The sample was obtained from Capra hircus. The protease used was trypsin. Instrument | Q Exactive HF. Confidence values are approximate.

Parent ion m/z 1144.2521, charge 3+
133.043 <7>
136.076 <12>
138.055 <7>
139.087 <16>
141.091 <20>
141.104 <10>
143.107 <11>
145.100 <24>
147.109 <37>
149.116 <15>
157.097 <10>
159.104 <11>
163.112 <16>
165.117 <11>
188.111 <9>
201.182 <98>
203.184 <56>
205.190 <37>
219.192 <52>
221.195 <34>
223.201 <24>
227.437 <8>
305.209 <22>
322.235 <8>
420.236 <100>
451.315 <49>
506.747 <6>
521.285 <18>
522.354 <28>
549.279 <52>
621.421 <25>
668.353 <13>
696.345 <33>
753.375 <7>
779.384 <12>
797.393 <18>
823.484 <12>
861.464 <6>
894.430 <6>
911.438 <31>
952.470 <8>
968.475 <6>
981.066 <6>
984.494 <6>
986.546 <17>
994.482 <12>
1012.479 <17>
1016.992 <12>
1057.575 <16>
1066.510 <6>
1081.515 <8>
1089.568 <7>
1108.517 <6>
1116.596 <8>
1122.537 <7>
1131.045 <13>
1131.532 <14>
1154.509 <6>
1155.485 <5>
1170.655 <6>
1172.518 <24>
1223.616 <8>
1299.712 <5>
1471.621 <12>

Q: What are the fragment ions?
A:
451.315	y(1)
522.354	y(2)
621.421	y(3)
823.484	y(5)
986.546	y(6)
1057.575	y(7)
1170.655	y(8)
1299.712	y(9)
420.236	b(1)
549.279	b(2)
696.345	b(3)
797.393	b(4)
911.438	b(5)
1012.479	b(6)
1172.518	b(7)
1471.621	b(10)
952.470	b(11)++
1016.992	b(12)++
1066.510	b(13)++
1131.045	b(14)++
779.384	b(4)-H2O
994.482	b(6)-H2O
1154.509	b(7)-H2O
1155.485	b(7)-NH3
1122.537	b(14)-NH3++
521.285	a(2)
668.353	a(3)
984.494	a(6)
133.043	imm C(cam)
136.076	imm Y
305.209	cleaved tag

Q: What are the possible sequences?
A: (itraq8)-DEFTNTC(cam)PSDK(itraq8)EVEIAYSDVAK(itraq8)
Conf.: 0.99

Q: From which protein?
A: Chloride intracellular channel protein (CLIC4, A0A452E998), residues 228 to 249 (other genes whose proteins hold it: 1).